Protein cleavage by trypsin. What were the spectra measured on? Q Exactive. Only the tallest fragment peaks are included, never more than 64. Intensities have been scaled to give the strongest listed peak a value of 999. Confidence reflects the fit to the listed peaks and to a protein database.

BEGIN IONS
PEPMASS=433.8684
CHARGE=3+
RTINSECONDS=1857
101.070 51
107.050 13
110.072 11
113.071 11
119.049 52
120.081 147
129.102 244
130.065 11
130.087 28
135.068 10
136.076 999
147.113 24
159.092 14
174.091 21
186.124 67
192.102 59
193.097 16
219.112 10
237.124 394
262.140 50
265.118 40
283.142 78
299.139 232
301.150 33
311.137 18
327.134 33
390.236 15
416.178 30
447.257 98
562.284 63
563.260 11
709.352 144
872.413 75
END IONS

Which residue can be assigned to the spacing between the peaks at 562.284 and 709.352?
Gap of 147.068 observed, consistent with residue mass 147.068 for phenylalanine (F).

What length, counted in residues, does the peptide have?
10 residues in total.

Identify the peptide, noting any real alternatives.
TYYYFDGKDK
How sure: very strong, 99%

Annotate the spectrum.
147.113 → y1
262.140 → y2
390.236 → y3
447.257 → y4
562.284 → y5
709.352 → y6
872.413 → y7
265.118 → b2
129.102 → y1-H2O
130.087 → y1-NH3
237.124 → a2
186.124 → GK internal
299.139 → YY-CO internal
301.150 → DGK internal
327.134 → YY internal
416.178 → DGKD internal
120.081 → immonium F
136.076 → immonium Y

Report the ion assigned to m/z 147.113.
Ion: y1. m/z: 147.113. Corresponds to the last residue (K), charge 1+.

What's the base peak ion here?
The ion observed at m/z 136.076 is immonium Y. It represents the immonium ion of tyrosine.